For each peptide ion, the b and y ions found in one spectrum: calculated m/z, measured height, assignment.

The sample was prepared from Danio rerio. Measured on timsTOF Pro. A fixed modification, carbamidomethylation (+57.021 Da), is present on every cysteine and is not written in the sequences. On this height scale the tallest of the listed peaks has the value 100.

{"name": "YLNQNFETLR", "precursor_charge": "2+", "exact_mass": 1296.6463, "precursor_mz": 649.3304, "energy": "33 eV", "data": [[277.15,56,"b2"],[288.20,11,"y2"],[389.25,50,"y3"],[391.20,12,"b3"],[518.29,56,"y4"],[519.26,86,"b4"],[633.30,11,"b5"],[665.36,81,"y5"],[779.40,100,"y6"],[907.46,64,"y7"],[909.41,12,"b7"],[1010.46,29,"b8"],[1021.51,55,"y8"],[1134.59,75,"y9"]]}

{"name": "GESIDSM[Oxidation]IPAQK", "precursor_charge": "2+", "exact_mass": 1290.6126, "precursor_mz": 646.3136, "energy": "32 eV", "data": [[187.07,62,"b2"],[346.21,26,"y3"],[443.26,100,"y4"],[502.21,19,"b5"],[556.35,50,"y5"],[703.38,59,"y6"],[736.28,12,"b7"],[790.41,23,"y7"],[849.37,37,"b8"],[905.44,44,"y8"],[946.42,35,"b9"],[1018.52,23,"y9"],[1105.56,8,"y10"]]}

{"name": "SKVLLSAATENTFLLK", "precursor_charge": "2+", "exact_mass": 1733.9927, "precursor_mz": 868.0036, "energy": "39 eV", "data": [[216.13,65,"b2"],[260.20,34,"y2"],[315.20,39,"b3"],[373.28,44,"y3"],[428.29,100,"b4"],[520.35,11,"y4"],[541.37,72,"b5"],[621.40,34,"y5"],[628.40,53,"b6"],[699.44,32,"b7"],[735.44,53,"y6"],[770.48,42,"b8"],[864.48,28,"y7"],[871.52,39,"b9"],[965.53,24,"y8"],[1036.57,37,"y9"],[1107.60,43,"y10"],[1114.61,9,"b11"],[1194.64,69,"y11"],[1307.72,37,"y12"],[1420.80,35,"y13"]]}

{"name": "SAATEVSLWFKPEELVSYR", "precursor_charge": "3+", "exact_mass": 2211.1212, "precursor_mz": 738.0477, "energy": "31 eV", "data": [[230.11,29,"b3"],[331.16,27,"b4"],[338.18,31,"y2"],[383.71,28,"y6++"],[425.21,34,"y3"],[460.20,100,"b5"],[496.76,48,"y8++"],[524.28,24,"y4"],[559.27,14,"b6"],[560.80,33,"y9++"],[634.34,24,"y10++"],[637.37,6,"y5"],[646.30,14,"b7"],[727.38,41,"y11++"],[759.39,12,"b8"],[766.41,61,"y6"],[783.92,47,"y12++"],[788.39,6,"b14++"],[827.44,34,"y13++"],[844.93,22,"b15++"],[876.97,47,"y14++"],[895.45,12,"y7"],[941.49,74,"y15++"],[945.47,19,"b9"],[992.01,20,"y16++"],[992.50,43,"y8"],[1027.53,30,"y17++"],[1063.05,25,"y18++"],[1092.54,16,"b10"],[1120.60,18,"y9"]]}

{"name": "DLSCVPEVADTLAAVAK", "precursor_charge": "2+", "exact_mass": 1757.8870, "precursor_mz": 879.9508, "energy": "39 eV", "data": [[229.12,18,"b2"],[316.15,12,"b3"],[317.22,2,"y3"],[388.26,5,"y4"],[459.29,9,"y5"],[476.18,51,"b4"],[572.38,15,"y6"],[575.25,100,"b5"],[672.30,13,"b6"],[673.42,9,"y7"],[788.45,17,"y8"],[801.34,12,"b7"],[859.49,18,"y9"],[900.41,7,"b8"],[958.56,16,"y10"],[971.45,8,"b9"],[1086.48,9,"b10"],[1087.60,5,"y11"],[1184.65,96,"y12"],[1283.72,2,"y13"]]}

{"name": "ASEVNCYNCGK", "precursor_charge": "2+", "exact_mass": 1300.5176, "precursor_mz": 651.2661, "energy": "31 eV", "data": [[288.12,20,"b3"],[364.16,37,"y3"],[387.19,19,"b4"],[478.21,8,"y4"],[501.23,37,"b5"],[641.27,65,"y5"],[661.26,32,"b6"],[801.30,17,"y6"],[824.32,24,"b7"],[915.34,100,"y7"],[938.37,7,"b8"],[1014.41,6,"y8"],[1098.40,14,"b9"],[1143.46,24,"y9"],[1155.42,19,"b10"],[1230.49,6,"y10"]]}

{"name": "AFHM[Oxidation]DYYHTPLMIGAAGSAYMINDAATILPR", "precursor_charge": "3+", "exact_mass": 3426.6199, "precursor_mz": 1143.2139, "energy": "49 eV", "data": [[272.17,100,"y2"],[356.17,65,"b3"],[385.26,94,"y3"],[498.34,46,"y4"],[503.21,20,"b4"],[541.21,53,"b8++"],[591.74,50,"b9++"],[599.39,59,"y5"],[618.23,21,"b5"],[670.42,37,"y6"],[689.36,52,"y12++"],[696.81,83,"b11++"],[741.46,54,"y7"],[762.33,60,"b12++"],[781.30,9,"b6"],[796.91,29,"y15++"],[818.87,55,"b13++"],[832.43,28,"y16++"],[847.38,63,"b14++"],[856.49,12,"y8"],[882.90,56,"b15++"],[896.46,31,"y18++"],[918.42,35,"b16++"],[944.36,9,"b7"],[946.93,66,"b17++"],[953.00,29,"y19++"],[970.53,38,"y9"],[990.44,52,"b18++"],[1018.52,28,"y20++"],[1025.96,52,"b19++"],[1081.42,9,"b8"],[1083.62,48,"y10"],[1107.49,22,"b20++"],[1123.59,50,"y22++"],[1173.01,44,"b21++"],[1182.47,43,"b9"],[1214.66,19,"y11"],[1229.56,31,"b22++"],[1242.64,31,"y24++"],[1344.09,21,"b24++"],[1377.72,47,"y12"],[1379.61,9,"b25++"],[1392.60,34,"b11"],[1415.13,22,"b26++"],[1448.76,20,"y13"],[1463.22,43,"y27++"],[1465.65,41,"b27++"]]}

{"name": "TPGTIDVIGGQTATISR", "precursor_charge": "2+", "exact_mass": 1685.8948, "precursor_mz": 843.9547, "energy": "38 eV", "data": [[256.13,46,"b3"],[262.15,39,"y2"],[357.18,41,"b4"],[375.24,49,"y3"],[470.26,44,"b5"],[476.28,53,"y4"],[547.32,22,"y5"],[585.29,100,"b6"],[648.37,66,"y6"],[684.36,88,"b7"],[776.43,42,"y7"],[797.44,49,"b8"],[833.45,41,"y8"],[854.46,8,"b9"],[890.47,86,"y9"],[1003.55,42,"y10"],[1039.54,35,"b11"],[1102.62,16,"y11"],[1211.63,16,"b13"],[1217.65,51,"y12"],[1330.73,41,"y13"]]}

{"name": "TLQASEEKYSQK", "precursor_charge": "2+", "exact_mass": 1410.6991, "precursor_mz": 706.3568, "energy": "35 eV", "data": [[275.17,57,"y2"],[343.20,40,"b3"],[362.20,37,"y3"],[414.23,45,"b4"],[525.27,100,"y4"],[630.31,32,"b6"],[653.36,61,"y5"],[782.40,30,"y6"],[887.45,8,"b8"],[911.45,25,"y7"],[998.48,40,"y8"],[1069.52,9,"y9"],[1137.54,10,"b10"],[1197.57,28,"y10"]]}